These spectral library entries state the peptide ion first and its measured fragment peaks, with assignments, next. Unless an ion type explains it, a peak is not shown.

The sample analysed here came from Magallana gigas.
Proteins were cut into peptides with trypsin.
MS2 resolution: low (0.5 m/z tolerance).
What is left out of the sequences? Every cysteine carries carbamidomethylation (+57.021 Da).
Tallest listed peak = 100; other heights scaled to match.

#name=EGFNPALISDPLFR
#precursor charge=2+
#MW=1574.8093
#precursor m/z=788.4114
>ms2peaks
(430.28 8) "b4-H2O",
(448.29 7) "b4",
(527.27 10) "b5-H2O",
(532.34 42) "y4",
(533.32 9) "y4 isotope",
(564.82 8) "y10 2+",
(598.30 26) "b6-H2O",
(616.32 6) "b6",
(622.02 7) "y11 2+",
(647.41 19) "y5",
(648.41 5) "y5 isotope",
(711.41 21) "b7-H2O",
(712.41 29) "b7-NH3",
(713.39 8) "b7-NH3 isotope",
(729.41 15) "b7",
(730.49 6) "b7 isotope",
(734.44 80) "y6",
(735.43 21) "y6 isotope",
(779.57 11) "precursor-H2O 2+",
(824.48 12) "b8-H2O",
(825.46 17) "b8-NH3",
(826.38 5) "b8-NH3 isotope",
(842.48 31) "b8",
(843.52 11) "b8 isotope",
(847.51 100) "y7",
(848.49 30) "y7 isotope",
(912.49 5) "b9-NH3",
(929.52 12) "b9",
(930.47 7) "b9 isotope",
(960.55 25) "y8",
(961.52 11) "y8 isotope",
(1031.58 7) "y9",
(1032.66 5) "y9 isotope",
(1044.46 19) "b10",
(1045.48 6) "b10 isotope",
(1128.63 56) "y10",
(1129.64 25) "y10 isotope",
(1242.67 5) "y11"
How sure: 99%

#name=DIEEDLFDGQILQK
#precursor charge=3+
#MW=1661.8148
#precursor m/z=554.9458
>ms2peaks
(201.15 11) "a2",
(229.17 10) "b2",
(258.22 5) "y2-NH3",
(275.26 9) "y2",
(343.90 7) "y6 2+",
(388.36 19) "y3",
(401.46 21) "y7 2+",
(431.92 16) "b7 2+",
(465.95 13) "y8-H2O 2+",
(474.97 21) "y8 2+",
(501.39 19) "y4",
(602.32 10) "b5",
(629.50 11) "y5",
(638.48 22) "b11 2+",
(653.31 7) "y11 2+",
(686.48 27) "y6",
(695.07 39) "b12 2+",
(697.32 5) "b6-H2O",
(709.08 19) "y12-H2O 2+",
(715.33 64) "b6",
(716.41 21) "b6 isotope",
(718.12 100) "y12 2+",
(759.12 30) "b13 2+",
(784.44 8) "y7-NH3",
(801.47 32) "y7",
(802.45 17) "y7 isotope",
(862.38 18) "b7",
(863.41 9) "b7 isotope",
(1162.49 7) "b10",
(1275.59 8) "b11",
(1276.58 5) "b11 isotope"
How sure: 99%

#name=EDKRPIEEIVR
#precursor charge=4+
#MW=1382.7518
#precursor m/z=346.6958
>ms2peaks
(175.13 5) "y1",
(274.28 54) "y2",
(333.47 30) "b8 3+",
(337.88 69) "y8 3+",
(361.69 18) "b6-H2O 2+ or b6-NH3 2+",
(387.42 8) "y3",
(388.45 3) "y3 isotope",
(490.38 28) "b8-H2O 2+",
(499.42 100) "b8 2+",
(516.41 3) "y4"
How sure: 98%

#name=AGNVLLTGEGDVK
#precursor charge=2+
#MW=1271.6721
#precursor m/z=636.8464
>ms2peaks
(243.17 9) "b3",
(314.30 17) "a4",
(342.28 16) "b4",
(418.35 12) "y4",
(438.30 23) "b5-NH3",
(455.34 33) "b5",
(547.22 15) "y5",
(551.30 30) "b6-NH3",
(552.34 7) "b6-NH3 isotope",
(568.39 34) "b6",
(569.49 11) "b6 isotope",
(601.64 11) "y12 2+",
(604.33 89) "y6",
(605.38 20) "y6 isotope",
(628.03 100) "precursor-H2O 2+",
(651.44 11) "b7-H2O",
(652.40 29) "b7-NH3",
(653.41 11) "b7-NH3 isotope",
(669.48 19) "b7",
(687.51 8) "y7-H2O",
(705.40 81) "y7",
(706.38 23) "y7 isotope",
(818.46 85) "y8",
(819.43 32) "y8 isotope",
(912.49 8) "b10",
(931.54 79) "y9",
(932.53 31) "y9 isotope",
(1027.42 13) "b11",
(1126.57 10) "b12"
How sure: 90%

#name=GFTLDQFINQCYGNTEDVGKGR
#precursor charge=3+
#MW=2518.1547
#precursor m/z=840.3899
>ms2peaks
(306.32 7) "b3",
(417.37 6) "y4",
(488.32 5) "y9 2+",
(516.43 17) "y5",
(517.30 7) "y5 isotope",
(598.50 7) "y11 2+",
(631.39 5) "y6",
(644.33 4) "b6-H2O",
(662.46 4) "b6",
(739.10 9) "y19 3+",
(772.77 47) "b13 2+ or y20 3+",
(791.49 9) "b7-H2O",
(809.57 5) "b7",
(856.14 46) "y15 2+",
(929.65 47) "y16 2+",
(993.69 47) "y17 2+",
(1051.25 100) "y18 2+",
(1107.72 42) "y19 2+",
(1158.38 27) "y20 2+"
How sure: 99%